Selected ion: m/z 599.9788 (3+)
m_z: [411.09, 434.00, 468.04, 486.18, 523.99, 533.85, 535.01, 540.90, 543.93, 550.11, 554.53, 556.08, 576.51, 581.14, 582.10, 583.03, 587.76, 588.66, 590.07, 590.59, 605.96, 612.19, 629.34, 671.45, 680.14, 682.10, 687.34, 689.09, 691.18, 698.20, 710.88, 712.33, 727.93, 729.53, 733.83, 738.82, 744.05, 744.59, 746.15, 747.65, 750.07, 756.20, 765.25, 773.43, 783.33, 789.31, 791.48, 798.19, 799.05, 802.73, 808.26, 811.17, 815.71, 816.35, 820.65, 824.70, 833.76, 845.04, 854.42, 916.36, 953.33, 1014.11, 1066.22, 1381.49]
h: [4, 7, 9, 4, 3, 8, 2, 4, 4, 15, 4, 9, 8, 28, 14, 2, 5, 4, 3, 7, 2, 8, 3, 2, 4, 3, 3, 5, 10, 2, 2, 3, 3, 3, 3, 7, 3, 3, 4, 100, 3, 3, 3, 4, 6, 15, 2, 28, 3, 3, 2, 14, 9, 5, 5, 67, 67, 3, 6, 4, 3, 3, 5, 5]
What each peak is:
m/z 712.33: y7
m/z 783.33: y8 +A
m/z 854.42: y9 +A
m/z 953.33: y10 +V
m/z 533.85: y11++ +I
m/z 612.19: b12++
m/z 1381.49: b14 +TG
m/z 691.18: b14++
m/z 747.65: b15++ +I
m/z 798.19: b16++ +T
m/z 833.76: b17++ +A
m/z 468.04: y10-H2O++
m/z 789.31: b16-H2O++
m/z 824.70: b17-H2O++
Assignment: SADELESIVAAHTGITAL 0.99
Elemental formula: C77H128N20O29
Cleavages seen: 10 of 17
Organism: Halobacterium salinarum
Termini: one end was not made by the enzyme
Stretches of unproven order: S1-S7, T13-G14

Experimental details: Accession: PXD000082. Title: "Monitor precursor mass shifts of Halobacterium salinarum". Species in the dataset: Halobacterium salinarum and Homo sapiens. The study monitors systematic precursor mass shifts in high-resolution LC-MS/MS proteomics data, using tryptic digests of Halobacterium salinarum NRC-1 lysates, including a gas vesicle-depleted lysate, and human lung adenocarcinoma cell line lysates. This run is a gas vesicle-depleted lysate of H. salinarum NRC-1. Experimental condition: strain: NRC-1; material: gas vesicle-depleted cell lysate; medium: complex Halobacterium medium with trace metals (CM+). Proteins were proteolysed with trypsin. MS instrument: LTQ Orbitrap | fragmentation: CID. Low-resolution MS/MS; allow 0.5 m/z on fragment masses.